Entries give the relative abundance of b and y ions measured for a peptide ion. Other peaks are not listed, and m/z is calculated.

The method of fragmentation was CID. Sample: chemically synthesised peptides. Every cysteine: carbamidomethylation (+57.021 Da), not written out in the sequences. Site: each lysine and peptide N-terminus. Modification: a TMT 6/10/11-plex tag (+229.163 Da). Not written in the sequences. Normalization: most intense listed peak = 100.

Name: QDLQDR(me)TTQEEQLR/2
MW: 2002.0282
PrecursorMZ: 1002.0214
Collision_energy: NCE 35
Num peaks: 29
358.229 5 b1
416.262 9 y3
473.256 24 b2
545.304 17 y4
586.340 5 b3
587.812 16 y9++
674.347 3 y5
709.355 2 y11++
714.398 9 b4
729.873 3 b10++
765.897 87 y12++
794.394 6 b11++
802.405 5 y6
823.411 14 y13++
829.425 100 b5
858.424 20 b12++
903.453 8 y7
914.966 17 b13++
1004.501 4 y8
1100.590 6 b7
1174.617 51 y9
1201.637 1 b8
1289.644 1 y10
1329.696 3 b9
1458.739 17 b10
1530.787 6 y12
1587.781 11 b11
1715.840 2 b12
1828.924 8 b13

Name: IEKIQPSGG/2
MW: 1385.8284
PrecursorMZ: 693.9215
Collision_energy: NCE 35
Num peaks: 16
220.093 2 y3
317.146 16 y4
343.254 14 b1
445.204 2 y5
458.277 15 y7++
472.297 49 b2
535.852 100 b5++
558.288 6 y6
584.379 14 b6++
627.895 72 b7++
656.405 63 b8++
829.555 10 b3
915.546 12 y7
942.639 15 b4
1044.589 16 y8
1070.697 40 b5

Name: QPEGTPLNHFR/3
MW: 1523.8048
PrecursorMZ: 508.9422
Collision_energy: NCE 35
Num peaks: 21
175.119 2 y1
230.127 3 y3++
287.148 3 y4++
322.187 9 y2
343.690 1 y5++
358.229 21 b1
392.217 100 y6++
442.741 5 y7++
455.282 1 b2
459.246 10 y3
471.251 5 y8++
573.289 29 y4
584.324 29 b3
602.320 3 b9++
641.346 17 b4
675.854 3 b10++
686.373 12 y5
742.393 41 b5
783.426 39 y6
941.495 2 y8
952.530 1 b7

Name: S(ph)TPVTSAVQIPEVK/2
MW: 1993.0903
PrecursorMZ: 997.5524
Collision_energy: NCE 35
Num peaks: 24
376.276 10 y1
397.169 3 b1
475.344 11 y2
498.216 2 b2
604.387 2 y3
694.337 5 b4
700.422 8 y11++
701.440 100 y4
795.385 1 b5
814.524 17 y5
942.582 17 y6
953.454 2 b7
1041.651 11 y7
1052.523 11 b8
1112.688 7 y8
1180.581 13 b9
1199.720 9 y9
1293.665 38 b10
1300.767 9 y10
1399.836 1 y11
1496.889 23 y12
1519.761 2 b12
1597.936 8 y13
1618.829 5 b13

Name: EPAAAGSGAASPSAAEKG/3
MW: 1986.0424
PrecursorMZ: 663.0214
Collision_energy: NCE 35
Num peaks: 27
317.192 1 y4++
359.213 7 b1
396.227 1 y6++
433.297 18 y2
444.753 52 y7++
456.266 4 b2
488.269 28 y8++
523.788 10 y9++
527.303 13 b3
559.306 7 y10++
562.340 31 y3
587.817 15 y11++
598.340 21 b4
631.333 20 y12++
633.377 41 y4
669.377 25 b5
704.414 17 y5
726.398 6 b6
791.446 14 y6
813.430 27 b7
870.452 11 b8
888.499 100 y7
941.489 15 b9
975.531 28 y8
1012.526 18 b10
1046.568 7 y9
1099.558 31 b11

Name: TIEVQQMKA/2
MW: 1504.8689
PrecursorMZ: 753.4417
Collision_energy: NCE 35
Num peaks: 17
331.218 20 b1
417.739 2 y5++
444.302 15 b2
447.313 18 y2
573.345 53 b3
578.353 19 y3
588.336 1 y8++
672.413 26 b4
706.412 25 y4
708.918 100 b8++
800.472 21 b5
834.471 32 y5
928.530 17 b6
933.539 37 y6
1059.571 14 b7
1062.582 29 y7
1175.666 28 y8

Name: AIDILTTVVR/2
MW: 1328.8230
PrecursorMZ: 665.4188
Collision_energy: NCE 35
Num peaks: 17
274.187 2 y2
301.207 19 b1
373.256 2 y3
414.291 12 b2
474.303 3 y4
529.318 100 b3
575.351 7 y5
642.402 29 b4
688.435 12 y6
755.486 20 b5
801.519 97 y7
856.534 8 b6
916.546 26 y8
957.582 6 b7
1029.630 25 y9
1056.650 6 b8
1155.719 15 b9

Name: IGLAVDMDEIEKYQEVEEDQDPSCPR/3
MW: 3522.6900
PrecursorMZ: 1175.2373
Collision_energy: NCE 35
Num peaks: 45
343.254 2 b1
400.276 3 b2
487.703 2 y8++
513.360 5 b3
584.397 5 b4
616.287 60 y5
683.465 4 b5
731.314 2 y6
798.492 19 b6
859.373 13 y7
876.362 2 y14++
886.997 7 b12++
929.533 4 b7
968.529 8 b13++
974.400 4 y8
1032.558 11 b14++
1044.560 19 b8
1054.991 9 y15++
1097.079 13 b15++
1103.442 7 y9
1119.513 5 y16++
1146.614 15 b16++
1211.135 11 b17++
1232.485 6 y10
1240.576 10 y18++
1275.656 9 b18++
1286.686 6 b10
1298.090 2 y19++
1331.553 6 y11
1333.170 42 b19++
1363.610 18 y20++
1397.199 5 b20++
1415.729 6 b11
1421.123 3 y21++
1454.712 100 b21++
1460.596 4 y12
1470.657 2 y22++
1503.239 1 b22++
1506.176 4 y23++
1546.755 3 b23++
1562.718 1 y24++
1591.229 11 y25++
1626.770 1 b24++
1675.296 4 b25++
1751.718 2 y14

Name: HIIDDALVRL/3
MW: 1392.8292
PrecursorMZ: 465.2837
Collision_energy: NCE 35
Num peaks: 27
240.660 7 b2++
250.681 3 y4++
286.200 1 y5++
288.203 9 y2
297.202 42 b3++
343.713 3 y6++
354.716 56 b4++
367.229 29 b1
387.271 60 y3
401.227 3 y7++
412.229 79 b5++
447.748 100 b6++
457.769 4 y8++
480.313 74 b2
500.355 60 y4
504.290 16 b7++
514.311 1 y9++
553.824 3 b8++
571.393 32 y5
593.397 8 b3
631.875 7 b9++
686.420 28 y6
708.424 5 b4
801.446 80 y7
823.451 3 b5
894.488 9 b6
914.531 4 y8

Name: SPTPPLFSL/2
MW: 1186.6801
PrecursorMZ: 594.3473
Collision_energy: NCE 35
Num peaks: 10
219.134 37 y2
317.202 5 b1
366.202 47 y3
479.286 3 y4
515.303 100 b3
576.339 87 y5
673.392 92 y6
822.492 95 b6
871.492 5 y8
969.561 95 b7

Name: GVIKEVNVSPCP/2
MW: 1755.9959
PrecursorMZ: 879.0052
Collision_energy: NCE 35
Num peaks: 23
276.101 7 y2
373.154 13 y3
386.260 3 b2
460.186 5 y4
499.344 2 b3
542.860 6 b6++
599.882 23 b7++
649.416 41 b8++
686.379 1 y10++
692.932 69 b9++
735.913 2 y11++
741.458 82 b10++
772.366 4 y7
821.474 100 b11++
856.602 10 b4
985.645 6 b5
1084.713 8 b6
1198.756 8 b7
1258.666 2 y9
1297.824 22 b8
1371.750 2 y10
1384.856 41 b9
1481.909 12 b10

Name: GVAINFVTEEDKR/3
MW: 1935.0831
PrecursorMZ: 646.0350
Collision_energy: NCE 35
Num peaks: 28
266.692 100 y2++
287.192 4 b1
324.206 11 y3++
386.260 7 b2
388.727 12 y4++
453.248 3 y5++
457.297 13 b3
503.772 8 y6++
532.377 16 y2
553.306 4 y7++
570.381 11 b4
683.862 4 y9++
684.424 36 b5
740.404 7 y10++
776.446 16 y4
825.457 8 y12++
831.493 21 b6
881.493 43 b12++
905.489 5 y5
930.561 9 b7
1006.537 9 y6
1031.609 2 b8
1105.605 2 y7
1160.651 6 b9
1252.673 2 y8
1289.694 5 b10
1366.716 3 y9
1404.721 33 b11